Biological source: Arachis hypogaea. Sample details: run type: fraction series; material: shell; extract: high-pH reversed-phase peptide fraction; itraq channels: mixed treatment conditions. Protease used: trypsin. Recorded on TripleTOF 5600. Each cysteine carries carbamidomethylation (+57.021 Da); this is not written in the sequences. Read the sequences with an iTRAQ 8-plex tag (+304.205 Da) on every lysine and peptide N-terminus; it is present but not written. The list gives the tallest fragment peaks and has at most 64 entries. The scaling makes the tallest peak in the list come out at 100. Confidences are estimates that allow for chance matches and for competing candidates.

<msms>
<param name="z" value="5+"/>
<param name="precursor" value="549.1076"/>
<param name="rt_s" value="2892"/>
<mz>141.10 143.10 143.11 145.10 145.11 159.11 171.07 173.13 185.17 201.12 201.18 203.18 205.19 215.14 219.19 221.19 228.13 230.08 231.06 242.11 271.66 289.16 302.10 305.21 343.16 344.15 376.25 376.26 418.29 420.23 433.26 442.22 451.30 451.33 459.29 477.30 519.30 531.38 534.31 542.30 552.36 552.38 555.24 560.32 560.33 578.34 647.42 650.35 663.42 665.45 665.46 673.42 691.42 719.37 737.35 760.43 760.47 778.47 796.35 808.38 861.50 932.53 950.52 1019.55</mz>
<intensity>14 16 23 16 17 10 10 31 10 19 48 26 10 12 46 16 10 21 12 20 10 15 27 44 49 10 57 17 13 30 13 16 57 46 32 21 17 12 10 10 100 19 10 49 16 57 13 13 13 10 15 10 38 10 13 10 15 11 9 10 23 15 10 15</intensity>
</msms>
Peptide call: ATTLSTASIDDAAVINDLITK [0.90]
Modified residues: only the fixed ones
Calculated monoisotopic mass: 2740.5320 Da
Precursor mass error: -11.1 ppm
Bond coverage: 8 of 20
Species: Arachis hypogaea
Stretches of unproven order: T6-L18
Marked peaks:
m/z 552.36: y2
m/z 578.34: b3
m/z 376.25: b1
m/z 343.16: IND internal
m/z 451.33: y1
m/z 305.21: whole tag
m/z 691.42: b4
m/z 459.29: b2-H2O
m/z 302.10: DDA internal
m/z 861.50: b6-H2O
m/z 477.30: b2
m/z 560.33: b3-H2O
m/z 442.22: VIND internal
m/z 932.53: b7-H2O
m/z 1019.55: b8-H2O
m/z 647.42: y3-H2O
m/z 778.47: b5
m/z 760.43: b5-H2O
m/z 673.42: b4-H2O
m/z 665.45: y3